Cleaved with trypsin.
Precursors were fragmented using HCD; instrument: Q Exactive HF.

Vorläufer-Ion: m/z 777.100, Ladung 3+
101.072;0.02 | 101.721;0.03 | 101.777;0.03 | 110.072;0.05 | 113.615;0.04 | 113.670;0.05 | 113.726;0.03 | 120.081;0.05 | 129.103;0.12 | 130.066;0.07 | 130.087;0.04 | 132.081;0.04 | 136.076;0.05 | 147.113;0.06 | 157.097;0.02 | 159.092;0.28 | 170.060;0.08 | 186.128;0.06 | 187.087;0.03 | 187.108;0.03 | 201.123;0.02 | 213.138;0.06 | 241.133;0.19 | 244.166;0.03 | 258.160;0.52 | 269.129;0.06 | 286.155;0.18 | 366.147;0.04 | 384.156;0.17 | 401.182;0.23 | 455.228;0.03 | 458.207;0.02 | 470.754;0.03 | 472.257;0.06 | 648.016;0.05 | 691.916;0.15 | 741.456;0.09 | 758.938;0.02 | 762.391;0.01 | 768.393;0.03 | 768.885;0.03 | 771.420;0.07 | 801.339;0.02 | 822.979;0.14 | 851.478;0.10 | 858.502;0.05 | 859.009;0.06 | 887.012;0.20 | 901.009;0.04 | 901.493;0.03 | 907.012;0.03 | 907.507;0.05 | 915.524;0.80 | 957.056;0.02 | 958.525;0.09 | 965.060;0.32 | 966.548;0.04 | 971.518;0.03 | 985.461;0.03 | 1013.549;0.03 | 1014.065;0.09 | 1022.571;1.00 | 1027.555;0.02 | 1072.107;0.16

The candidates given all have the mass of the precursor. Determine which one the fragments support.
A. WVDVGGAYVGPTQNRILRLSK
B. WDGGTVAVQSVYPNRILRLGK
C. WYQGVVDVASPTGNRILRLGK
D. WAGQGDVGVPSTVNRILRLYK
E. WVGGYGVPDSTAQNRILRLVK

Answer: A

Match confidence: 99%
Marked peaks: imm. Q at 101.072, y1-18 at 129.103, y1-17 at 130.087, imm. Y at 136.076, y1 at 147.113, internal VG at 157.097, imm. W at 159.092, internal LS at 201.123, a2 at 258.160, b2 at 286.155, b3 at 401.182, y12^2+ at 691.916, y13^2+ at 741.456, precursor-17^3+ at 771.420, y14^2+ at 822.979, y15^2+ at 858.502, y15^2+ M+1 at 859.009, y16^2+ at 887.012, y17-17^2+ at 907.012, y17-17^2+ M+1 at 907.507, y17^2+ at 915.524, y18^2+ at 965.060, y19-17^2+ at 1014.065, y19^2+ at 1022.571, y20^2+ at 1072.107